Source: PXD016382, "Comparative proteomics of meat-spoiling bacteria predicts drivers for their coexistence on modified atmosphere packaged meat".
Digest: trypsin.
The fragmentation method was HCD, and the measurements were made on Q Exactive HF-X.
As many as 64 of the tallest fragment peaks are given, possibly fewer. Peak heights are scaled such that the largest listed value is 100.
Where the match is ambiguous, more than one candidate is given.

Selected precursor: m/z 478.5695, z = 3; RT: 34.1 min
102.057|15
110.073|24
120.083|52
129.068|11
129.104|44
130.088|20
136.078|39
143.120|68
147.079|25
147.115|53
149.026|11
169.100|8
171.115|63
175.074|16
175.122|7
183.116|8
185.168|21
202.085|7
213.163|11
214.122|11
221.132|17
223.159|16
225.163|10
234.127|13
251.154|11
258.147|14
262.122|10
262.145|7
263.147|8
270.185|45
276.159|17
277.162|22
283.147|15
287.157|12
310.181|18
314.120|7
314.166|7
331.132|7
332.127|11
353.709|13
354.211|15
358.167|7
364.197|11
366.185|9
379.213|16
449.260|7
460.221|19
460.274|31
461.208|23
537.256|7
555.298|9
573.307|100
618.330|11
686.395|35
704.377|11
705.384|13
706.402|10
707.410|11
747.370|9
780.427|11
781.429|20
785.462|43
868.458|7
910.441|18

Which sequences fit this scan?
VNFYYENDNKK [secure, 99%]

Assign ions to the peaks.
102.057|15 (imm E)
110.073|24 (n/a)
120.083|52 (imm F)
129.068|11 (n/a)
129.104|44 (y1-H2O)
130.088|20 (y1-NH3)
136.078|39 (imm Y)
143.120|68 (n/a)
147.079|25 (n/a)
147.115|53 (y1)
149.026|11 (n/a)
169.100|8 (n/a)
171.115|63 (n/a)
175.074|16 (n/a)
175.122|7 (n/a)
183.116|8 (n/a)
185.168|21 (n/a)
202.085|7 (n/a)
213.163|11 (n/a)
214.122|11 (b2)
221.132|17 (n/a)
223.159|16 (n/a)
225.163|10 (n/a)
234.127|13 (n/a)
251.154|11 (n/a)
258.147|14 (n/a)
262.122|10 (n/a)
262.145|7 (n/a)
263.147|8 (n/a)
270.185|45 (n/a)
276.159|17 (n/a)
277.162|22 (n/a)
283.147|15 (n/a)
287.157|12 (n/a)
310.181|18 (n/a)
314.120|7 (n/a)
314.166|7 (n/a)
331.132|7 (n/a)
332.127|11 (n/a)
353.709|13 (n/a)
354.211|15 (n/a)
358.167|7 (n/a)
364.197|11 (n/a)
366.185|9 (n/a)
379.213|16 (n/a)
449.260|7 (n/a)
460.221|19 (n/a)
460.274|31 (n/a)
461.208|23 (n/a)
537.256|7 (y8^2)
555.298|9 (n/a)
573.307|100 (n/a)
618.330|11 (y5)
686.395|35 (n/a)
704.377|11 (n/a)
705.384|13 (n/a)
706.402|10 (n/a)
707.410|11 (n/a)
747.370|9 (y6)
780.427|11 (n/a)
781.429|20 (n/a)
785.462|43 (n/a)
868.458|7 (n/a)
910.441|18 (y7)

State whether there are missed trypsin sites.
The number of missed sites is 1: after K10.